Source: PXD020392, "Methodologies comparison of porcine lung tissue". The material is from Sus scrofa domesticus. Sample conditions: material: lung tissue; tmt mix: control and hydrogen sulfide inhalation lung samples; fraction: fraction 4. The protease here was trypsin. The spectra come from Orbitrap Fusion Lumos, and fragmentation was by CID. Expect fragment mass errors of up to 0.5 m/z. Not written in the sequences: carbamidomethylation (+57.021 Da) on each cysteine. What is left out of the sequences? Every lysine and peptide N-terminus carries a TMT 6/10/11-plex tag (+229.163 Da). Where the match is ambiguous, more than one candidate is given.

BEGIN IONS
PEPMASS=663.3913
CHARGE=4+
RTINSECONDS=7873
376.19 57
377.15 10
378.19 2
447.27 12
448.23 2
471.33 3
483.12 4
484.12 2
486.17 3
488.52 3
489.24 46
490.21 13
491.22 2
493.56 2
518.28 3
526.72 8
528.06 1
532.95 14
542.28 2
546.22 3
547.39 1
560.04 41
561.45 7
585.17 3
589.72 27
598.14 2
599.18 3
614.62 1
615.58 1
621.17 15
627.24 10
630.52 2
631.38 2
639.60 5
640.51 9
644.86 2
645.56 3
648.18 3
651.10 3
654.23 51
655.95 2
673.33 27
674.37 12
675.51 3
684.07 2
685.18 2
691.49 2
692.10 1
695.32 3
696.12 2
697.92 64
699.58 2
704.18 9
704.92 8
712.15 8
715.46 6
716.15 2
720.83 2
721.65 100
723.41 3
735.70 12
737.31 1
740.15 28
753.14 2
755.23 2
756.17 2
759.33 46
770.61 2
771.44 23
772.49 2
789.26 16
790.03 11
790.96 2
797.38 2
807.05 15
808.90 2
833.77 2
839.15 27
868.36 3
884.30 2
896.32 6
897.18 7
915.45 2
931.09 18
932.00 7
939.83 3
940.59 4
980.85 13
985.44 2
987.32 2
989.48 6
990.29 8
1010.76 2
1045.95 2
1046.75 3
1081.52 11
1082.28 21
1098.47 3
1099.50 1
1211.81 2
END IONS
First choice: VHAELADVLTEAVVDSVLAIK (almost certain)
Chemical formula: C114[13C]8H206N26[15N]2O36
Monoisotopic mass: 2649.5359 Da
Bond coverage: 10 of 20
Neutral mass: 2649.536 Da
Residues the ladder does not order: V1-V8, T10-E11, D15-V17
Fragment assignments:
376.19 → y1
489.24 → y2
560.04 → y3
673.33 → y4
532.95 → b8^2
589.72 → b9^2
704.18 → b11^2
740.15 → b12^2
789.26 → b13^2
839.15 → b14^2
989.48 → b17^2
1081.52 → b19^2
931.09 → b16-H2O^2
377.15 → y1 13C
490.21 → y2 13C
674.37 → y4 13C